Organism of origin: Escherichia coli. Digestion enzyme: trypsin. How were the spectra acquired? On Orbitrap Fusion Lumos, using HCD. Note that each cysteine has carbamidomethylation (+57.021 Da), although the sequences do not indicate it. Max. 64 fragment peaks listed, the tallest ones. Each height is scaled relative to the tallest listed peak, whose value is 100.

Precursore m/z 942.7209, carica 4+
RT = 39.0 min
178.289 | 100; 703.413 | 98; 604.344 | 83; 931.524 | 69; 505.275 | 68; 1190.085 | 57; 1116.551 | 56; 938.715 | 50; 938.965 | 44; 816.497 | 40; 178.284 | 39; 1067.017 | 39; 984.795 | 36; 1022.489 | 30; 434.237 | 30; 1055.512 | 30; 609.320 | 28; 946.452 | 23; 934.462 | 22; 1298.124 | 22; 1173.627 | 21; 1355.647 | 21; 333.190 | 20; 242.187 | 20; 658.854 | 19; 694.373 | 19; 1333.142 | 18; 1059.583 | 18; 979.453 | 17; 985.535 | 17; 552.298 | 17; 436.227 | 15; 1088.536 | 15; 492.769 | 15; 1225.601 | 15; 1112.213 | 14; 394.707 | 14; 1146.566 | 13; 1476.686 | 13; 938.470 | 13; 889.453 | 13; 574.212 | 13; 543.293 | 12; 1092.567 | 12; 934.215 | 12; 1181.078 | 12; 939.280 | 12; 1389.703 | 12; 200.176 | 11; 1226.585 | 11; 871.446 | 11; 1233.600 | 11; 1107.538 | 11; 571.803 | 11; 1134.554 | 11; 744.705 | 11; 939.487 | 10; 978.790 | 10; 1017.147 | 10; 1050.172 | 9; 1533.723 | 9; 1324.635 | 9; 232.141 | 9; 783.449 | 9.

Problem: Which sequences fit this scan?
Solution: HTHLDIATITGGVAYMNHAEVFSENQDIVVATTGR, 99%

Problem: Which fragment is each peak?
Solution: y7 (703.413) | y6 (604.344) | y9 (931.524) | y5 (505.275) | b22^2+ (1190.085) | b21^2+ (1116.551) | parent-NH3^4+ iso1 (938.715) | parent-NH3^4+ iso2 (938.965) | y8 (816.497) | b20^2+ (1067.017) | b27^3+ (984.795) | b28^3+ (1022.489) | y4 (434.237) | b29^3+ (1055.512) | b12^2+ (609.320) | b26^3+ (946.452) | b24^2+ (1298.124) | y11 (1173.627) | y3 (333.190) | b13^2+ (658.854) | b14^2+ (694.373) | y25^2+ (1333.142) | y10 (1059.583) | b10^2+ (552.298) | b8-H2O^2+ (436.227) | b30^3+ (1088.536) | b9-H2O^2+ (492.769) | b31^3+ (1112.213) | b7^2+ (394.707) | b27^2+ (1476.686) | parent-NH3^4+ (938.470) | b8 (889.453) | b10-H2O^2+ (543.293) | b22-H2O^2+ (1181.078) | y13 (1389.703) | y22^2+ (1226.585) | b8-H2O (871.446) | b23^2+ (1233.600) | b21-H2O^2+ (1107.538) | b11-H2O^2+ (571.803) | b21^3+ (744.705) | y25-NH3^2+ (1324.635) | y2 (232.141)

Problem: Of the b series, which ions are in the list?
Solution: b7, b8, b10, b12, b13, b14, b20, b21, b22, b23, b24, b26, b27, b28, b29, b30 and b31.